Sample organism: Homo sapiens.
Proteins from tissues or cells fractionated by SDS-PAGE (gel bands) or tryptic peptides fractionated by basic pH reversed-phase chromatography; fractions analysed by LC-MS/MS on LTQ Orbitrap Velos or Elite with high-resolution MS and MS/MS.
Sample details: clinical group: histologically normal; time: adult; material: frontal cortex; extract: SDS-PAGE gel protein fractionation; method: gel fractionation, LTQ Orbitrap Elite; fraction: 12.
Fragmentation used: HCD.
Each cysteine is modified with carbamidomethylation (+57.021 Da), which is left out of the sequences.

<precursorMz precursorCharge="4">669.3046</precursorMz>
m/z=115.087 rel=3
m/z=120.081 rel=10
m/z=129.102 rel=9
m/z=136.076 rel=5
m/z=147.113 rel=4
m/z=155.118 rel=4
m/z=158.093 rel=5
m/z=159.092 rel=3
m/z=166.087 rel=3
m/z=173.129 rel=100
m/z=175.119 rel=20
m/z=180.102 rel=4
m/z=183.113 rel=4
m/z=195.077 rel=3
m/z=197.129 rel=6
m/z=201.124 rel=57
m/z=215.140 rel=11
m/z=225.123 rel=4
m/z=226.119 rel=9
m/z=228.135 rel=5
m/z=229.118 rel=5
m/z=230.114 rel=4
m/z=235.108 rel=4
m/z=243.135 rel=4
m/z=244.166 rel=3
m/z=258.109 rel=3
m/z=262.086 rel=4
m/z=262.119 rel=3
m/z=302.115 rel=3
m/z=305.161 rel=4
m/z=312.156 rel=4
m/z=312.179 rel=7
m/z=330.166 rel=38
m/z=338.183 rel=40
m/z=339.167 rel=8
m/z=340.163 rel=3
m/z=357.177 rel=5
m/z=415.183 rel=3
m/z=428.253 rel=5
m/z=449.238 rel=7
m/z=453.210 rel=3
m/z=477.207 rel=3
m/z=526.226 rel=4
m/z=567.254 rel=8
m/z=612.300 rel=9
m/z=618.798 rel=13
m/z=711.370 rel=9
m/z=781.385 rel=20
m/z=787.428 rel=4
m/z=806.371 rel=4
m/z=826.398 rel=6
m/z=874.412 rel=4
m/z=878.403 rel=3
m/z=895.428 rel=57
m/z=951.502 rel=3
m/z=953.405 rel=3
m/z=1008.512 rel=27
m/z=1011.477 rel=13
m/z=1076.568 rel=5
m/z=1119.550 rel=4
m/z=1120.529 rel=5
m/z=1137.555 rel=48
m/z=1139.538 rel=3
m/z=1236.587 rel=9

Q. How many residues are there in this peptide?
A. It contains 23 residues.

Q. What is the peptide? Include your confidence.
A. LSTQDFNM[+15.9949]AADIDPQNADVYHHR - 99%

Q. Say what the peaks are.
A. 173.129 a2+; 201.124 b2+; 175.119 y1+; 618.798 y10++; 1011.477 y8+; 120.081 immonium F; 612.300 y4+; 1236.587 y10+; 711.370 y5+; 226.119 internal PQ; 449.238 y3+; 312.179 y2+; 826.398 y6+; 136.076 immonium Y; 158.093 y1-NH3+; 229.118 internal DI; 526.226 internal PQNAD; 806.371 b7+; 183.113 b2-H2O+; 262.086 internal NM[+15.9949]; 230.114 internal TQ; 225.123 y3++; 340.163 internal PQN; 258.109 internal AAD; 262.119 internal FN; 415.183 internal ADID; 1139.538 y9+; 953.405 b8+

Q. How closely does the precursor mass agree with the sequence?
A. The calculated m/z comes out at 669.3042, for an error of +0.6 ppm.

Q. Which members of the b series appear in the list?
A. b2, b7 and b8.

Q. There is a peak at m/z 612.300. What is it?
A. For m/z 612.300, the assignment is y4+: the last 4 residues (YHHR), charge 1+.